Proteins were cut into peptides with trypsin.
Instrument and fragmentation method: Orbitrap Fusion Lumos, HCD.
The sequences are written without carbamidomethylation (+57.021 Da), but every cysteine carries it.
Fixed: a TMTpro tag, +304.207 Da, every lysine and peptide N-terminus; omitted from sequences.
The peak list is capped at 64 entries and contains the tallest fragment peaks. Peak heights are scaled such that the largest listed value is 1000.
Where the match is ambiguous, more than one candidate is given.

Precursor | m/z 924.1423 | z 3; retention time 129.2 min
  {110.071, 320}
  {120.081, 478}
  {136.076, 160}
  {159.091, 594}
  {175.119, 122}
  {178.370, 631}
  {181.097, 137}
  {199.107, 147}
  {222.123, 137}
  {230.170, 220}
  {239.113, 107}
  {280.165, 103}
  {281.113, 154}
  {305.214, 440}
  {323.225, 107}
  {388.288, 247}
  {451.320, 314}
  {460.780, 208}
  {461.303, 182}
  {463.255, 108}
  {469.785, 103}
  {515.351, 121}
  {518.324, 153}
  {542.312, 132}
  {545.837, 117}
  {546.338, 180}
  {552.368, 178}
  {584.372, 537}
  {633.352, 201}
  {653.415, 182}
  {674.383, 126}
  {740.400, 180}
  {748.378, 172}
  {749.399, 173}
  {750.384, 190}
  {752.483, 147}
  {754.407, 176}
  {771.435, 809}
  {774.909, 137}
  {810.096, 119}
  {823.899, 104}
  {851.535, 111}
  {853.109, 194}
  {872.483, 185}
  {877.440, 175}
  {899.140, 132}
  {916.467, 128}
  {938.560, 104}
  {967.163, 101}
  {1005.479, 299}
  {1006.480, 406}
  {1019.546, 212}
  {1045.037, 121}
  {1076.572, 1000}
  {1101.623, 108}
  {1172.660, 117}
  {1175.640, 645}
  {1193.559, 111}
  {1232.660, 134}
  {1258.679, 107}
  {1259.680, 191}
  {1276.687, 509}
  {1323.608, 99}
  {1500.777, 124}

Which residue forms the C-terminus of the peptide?
R, that is, arginine.

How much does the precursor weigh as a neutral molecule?
2769.405 Da = 3 × (m/z − 1.00728).

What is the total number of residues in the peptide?
23 residues long.

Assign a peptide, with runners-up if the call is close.
- PIS(ph)PGLSYASHTVGFTPPTSLTR - secure, 99%

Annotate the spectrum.
175.12 y1, 674.38 y6, 771.44 y7, 872.48 y8, 1019.55 y9, 1076.57 y10, 1175.64 y11, 1276.69 y12, 1500.78 y14, 1045.04 y20++, 515.35 b2, 280.17 y5-H2O++, 754.41 y7-NH3, 1258.68 y12-H2O, 584.37 b3-H3PO4, 851.54 b6-H3PO4, 938.56 b7-H3PO4, 1101.62 b8-H3PO4, 1172.66 b9-H3PO4, 749.40 b12-H3PO4++, 181.10 internal-TP-H2O, 199.11 internal-TP, 239.11 internal-HT, 110.07 immonium H, 120.08 immonium F, 136.08 immonium Y, 305.21 cleaved tag

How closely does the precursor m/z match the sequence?
The error is -0.5 ppm relative to the theoretical m/z of 924.1427.